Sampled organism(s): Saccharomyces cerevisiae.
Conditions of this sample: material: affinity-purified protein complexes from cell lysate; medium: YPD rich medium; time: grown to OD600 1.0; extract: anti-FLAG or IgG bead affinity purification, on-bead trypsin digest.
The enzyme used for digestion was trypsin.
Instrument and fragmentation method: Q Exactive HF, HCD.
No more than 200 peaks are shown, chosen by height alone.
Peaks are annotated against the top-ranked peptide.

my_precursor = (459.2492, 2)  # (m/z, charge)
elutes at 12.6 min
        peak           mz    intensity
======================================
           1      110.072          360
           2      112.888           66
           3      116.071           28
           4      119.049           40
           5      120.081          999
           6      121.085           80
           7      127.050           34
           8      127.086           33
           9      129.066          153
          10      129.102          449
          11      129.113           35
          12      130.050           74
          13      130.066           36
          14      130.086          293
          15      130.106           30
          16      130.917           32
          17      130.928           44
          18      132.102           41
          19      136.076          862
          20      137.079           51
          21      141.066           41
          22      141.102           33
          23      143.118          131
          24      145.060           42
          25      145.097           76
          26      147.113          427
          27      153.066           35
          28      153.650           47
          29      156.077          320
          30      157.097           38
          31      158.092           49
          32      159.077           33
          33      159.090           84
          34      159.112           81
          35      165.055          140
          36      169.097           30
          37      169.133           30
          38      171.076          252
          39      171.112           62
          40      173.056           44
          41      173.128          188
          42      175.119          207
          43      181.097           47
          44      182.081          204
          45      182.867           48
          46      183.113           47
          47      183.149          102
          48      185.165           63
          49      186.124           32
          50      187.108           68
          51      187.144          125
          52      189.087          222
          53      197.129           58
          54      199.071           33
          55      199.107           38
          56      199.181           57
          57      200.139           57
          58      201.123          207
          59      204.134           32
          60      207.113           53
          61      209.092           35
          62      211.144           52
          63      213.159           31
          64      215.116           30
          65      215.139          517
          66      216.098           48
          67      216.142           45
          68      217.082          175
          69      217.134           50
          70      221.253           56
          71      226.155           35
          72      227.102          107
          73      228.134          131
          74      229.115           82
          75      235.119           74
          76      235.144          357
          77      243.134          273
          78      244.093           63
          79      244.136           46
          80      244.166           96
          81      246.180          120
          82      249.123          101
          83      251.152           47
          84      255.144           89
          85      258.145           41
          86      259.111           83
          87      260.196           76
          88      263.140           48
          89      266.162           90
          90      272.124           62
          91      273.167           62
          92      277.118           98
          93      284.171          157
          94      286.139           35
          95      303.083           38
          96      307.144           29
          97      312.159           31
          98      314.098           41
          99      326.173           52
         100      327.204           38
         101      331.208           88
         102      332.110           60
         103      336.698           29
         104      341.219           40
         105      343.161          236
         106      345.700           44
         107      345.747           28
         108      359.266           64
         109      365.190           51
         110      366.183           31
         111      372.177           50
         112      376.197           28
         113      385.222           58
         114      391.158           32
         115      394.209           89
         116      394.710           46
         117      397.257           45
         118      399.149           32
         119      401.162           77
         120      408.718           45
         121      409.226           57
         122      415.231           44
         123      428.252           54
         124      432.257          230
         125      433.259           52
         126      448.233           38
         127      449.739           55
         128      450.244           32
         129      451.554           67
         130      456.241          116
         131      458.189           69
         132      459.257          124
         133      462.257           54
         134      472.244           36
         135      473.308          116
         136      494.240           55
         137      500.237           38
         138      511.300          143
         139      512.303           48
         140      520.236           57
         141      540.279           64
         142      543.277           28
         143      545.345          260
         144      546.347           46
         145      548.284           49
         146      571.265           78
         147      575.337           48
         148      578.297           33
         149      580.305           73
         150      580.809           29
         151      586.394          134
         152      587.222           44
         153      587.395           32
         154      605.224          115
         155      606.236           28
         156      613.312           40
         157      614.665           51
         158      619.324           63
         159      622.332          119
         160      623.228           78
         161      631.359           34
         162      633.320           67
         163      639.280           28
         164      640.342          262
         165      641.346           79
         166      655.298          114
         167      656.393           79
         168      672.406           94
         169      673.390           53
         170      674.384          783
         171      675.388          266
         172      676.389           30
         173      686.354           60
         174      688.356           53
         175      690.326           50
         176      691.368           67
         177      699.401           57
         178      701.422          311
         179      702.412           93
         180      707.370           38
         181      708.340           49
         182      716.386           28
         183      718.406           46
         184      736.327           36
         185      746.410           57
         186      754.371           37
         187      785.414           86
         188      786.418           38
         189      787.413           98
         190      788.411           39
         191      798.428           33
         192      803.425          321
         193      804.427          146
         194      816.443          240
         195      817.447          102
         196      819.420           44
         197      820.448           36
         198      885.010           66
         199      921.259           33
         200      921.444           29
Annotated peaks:
mz,ion
147.113,y(1)
246.180,y(2)
359.266,y(3)
473.308,y(4)
586.394,y(5)
701.422,y(6)
816.443,y(7)
217.082,b(2)
332.110,b(3)
129.102,y(1)-18
130.086,y(1)-17
798.428,y(7)-18
199.071,b(2)-18
314.098,b(3)-18
655.298,b(6)-17
754.371,b(7)-17
189.087,a(2)
587.395,y(5)+i
817.447,y(7)+i
Leading candidate: TDDINLVK, probability 0.99
Modifications: none
Theoretical neutral mass: 916.4866 Da
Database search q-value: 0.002
Protein match: Protein MSS51, mitochondrial (MSS51, P32335)
Residues: 375-382
Organism: Saccharomyces cerevisiae
Observed mass: 916.484 Da